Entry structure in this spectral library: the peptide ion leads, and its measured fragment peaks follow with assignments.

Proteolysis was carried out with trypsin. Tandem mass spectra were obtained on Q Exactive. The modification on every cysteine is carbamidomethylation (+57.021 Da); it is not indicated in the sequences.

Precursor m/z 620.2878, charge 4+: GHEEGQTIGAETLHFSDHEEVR
175.120 <0.24> (y(1))
185.094 <0.08>
186.088 <0.43>
187.145 <0.09>
195.088 <0.11> (b(2))
199.182 <0.13>
204.136 <0.13>
210.026 <0.38>
213.088 <0.12>
227.103 <0.09>
240.137 <0.06>
251.151 <0.06>
252.180 <0.06>
274.190 <0.07> (y(2))
316.132 <0.08>
338.640 <0.06>
341.147 <0.25>
342.134 <0.06>
351.204 <0.25>
361.152 <0.12> (b(7)-H2O++)
403.698 <0.06>
451.236 <0.13>
459.193 <0.07>
464.289 <0.11>
474.262 <0.07>
480.259 <0.13>
519.257 <0.08>
527.227 <0.07>
543.271 <0.07>
550.304 <0.10>
578.266 <0.41> (y(9)++)
587.615 <0.08>
592.356 <0.07>
611.804 <0.12>
613.962 <0.07>
630.365 <0.11>
633.809 <0.09>
638.259 <0.25> (b(6))
669.335 <0.22> (y(5))
674.345 <0.08>
679.348 <0.10>
685.327 <0.07> (y(11)++)
702.319 <0.08>
702.835 <0.07>
721.297 <0.27> (b(7)-H2O)
736.368 <0.36>
739.306 <0.30> (b(7))
739.422 <0.28>
749.855 <0.10> (y(12)++)
759.397 <0.10>
785.379 <0.07> (y(13)++)
813.884 <1.00> (y(14)++)
816.373 <0.11>
822.483 <0.12>
847.391 <0.07>
868.464 <0.41>
871.406 <0.26> (y(7))
899.425 <0.09>
1018.458 <0.20> (y(8))
1054.543 <0.74>
1152.529 <0.08> (b(21)++)
1153.513 <0.09>
1155.530 <0.12> (y(9))
1896.981 <0.08>
Match probability: 99%

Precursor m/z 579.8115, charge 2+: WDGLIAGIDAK
84.082 <0.13> (K-NH3 immonium)
86.092 <0.02>
86.097 <0.65> (L/I immonium)
104.054 <0.03>
110.072 <0.09>
120.082 <0.10>
129.103 <0.21> (y(1)-H2O)
130.066 <0.37>
130.087 <0.07> (y(1)-NH3)
132.082 <0.17>
136.076 <0.07>
143.119 <0.07> (internal GL-CO)
147.113 <0.19> (y(1))
157.134 <0.05> (internal IA-CO)
159.092 <1.00> (W immonium)
170.061 <0.41>
171.113 <0.04> (internal GL)
175.120 <0.05>
178.054 <0.03>
185.130 <0.05> (internal IA)
200.141 <0.05> (y(2)-H2O)
202.087 <0.10>
210.026 <0.15>
214.099 <0.06>
218.151 <0.39> (y(2))
242.151 <0.04> (internal IAG)
274.120 <0.06> (a(2))
284.199 <0.05> (internal GLI)
285.088 <0.41>
286.142 <0.15> (internal DGL)
296.102 <0.04>
301.142 <0.11>
302.115 <0.21> (b(2))
314.115 <0.04>
324.099 <0.08>
327.239 <0.04>
333.178 <0.25> (y(3))
338.937 <0.08>
339.944 <0.10>
342.109 <0.30>
355.236 <0.05> (internal GLIA)
357.179 <0.15> (internal AGID)
359.136 <0.32> (b(3))
399.225 <0.06> (internal DGLI)
400.220 <0.02>
409.190 <0.06>
412.256 <0.06>
426.216 <0.08>
427.199 <0.17>
428.215 <0.09>
444.226 <0.15> (a(4))
446.263 <0.06> (y(4))
455.197 <0.15>
470.262 <0.06>
472.218 <0.06> (b(4))
503.284 <0.37> (y(5))
568.278 <0.05>
571.300 <0.12> (precursor-NH3++)
574.322 <0.65> (y(6))
687.407 <0.56> (y(7))
800.494 <0.08> (y(8))
811.859 <0.05>
857.513 <0.46> (y(9))
972.542 <0.36> (y(10))
Match probability: 99%

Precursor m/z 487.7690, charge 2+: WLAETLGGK
70.066 <0.09>
70.500 <0.03>
72.082 <0.09>
74.061 <0.03> (T immonium)
84.046 <0.03> (E-H2O immonium)
84.082 <0.10> (K-NH3 immonium)
85.011 <0.05>
86.097 <0.49> (L/I immonium)
92.017 <0.08>
120.081 <0.04>
129.103 <0.13> (y(1)-H2O)
130.066 <0.19>
130.087 <0.04> (y(1)-NH3)
132.082 <0.18>
136.076 <0.04>
143.119 <0.09>
144.082 <0.03>
147.113 <0.08> (y(1))
157.134 <0.05> (internal LA-CO)
159.092 <0.74> (W immonium)
160.043 <0.04>
167.021 <0.07>
170.061 <0.47>
175.120 <0.05>
185.129 <0.09> (internal LA)
186.127 <0.03> (y(2)-H2O)
187.088 <0.11>
200.144 <0.20>
201.088 <0.04> (internal AE)
204.136 <0.09> (y(2))
210.026 <0.14>
212.023 <0.03>
226.992 <0.03>
227.156 <0.11>
243.150 <0.03>
249.989 <0.13>
255.150 <0.51>
261.157 <0.37> (y(3))
262.985 <0.04>
268.000 <0.18>
272.177 <0.88> (a(2))
282.985 <0.06>
283.145 <0.15>
284.127 <0.03> (internal AET-H2O)
300.172 <0.15> (b(2))
302.135 <0.08> (internal AET)
326.188 <0.06>
333.992 <0.05>
338.983 <0.15>
354.182 <0.05>
374.242 <0.17> (y(4))
415.223 <0.03> (internal LAET)
425.004 <0.03>
455.233 <0.03>
465.261 <0.10>
475.290 <0.19> (y(5))
479.259 <0.08> (precursor-NH3++)
582.336 <0.08>
586.324 <0.07> (y(6)-H2O)
604.333 <0.17> (y(6))
657.359 <0.04> (y(7)-H2O)
675.371 <1.00> (y(7))
752.485 <0.05>
788.456 <0.40> (y(8))
Match probability: 99%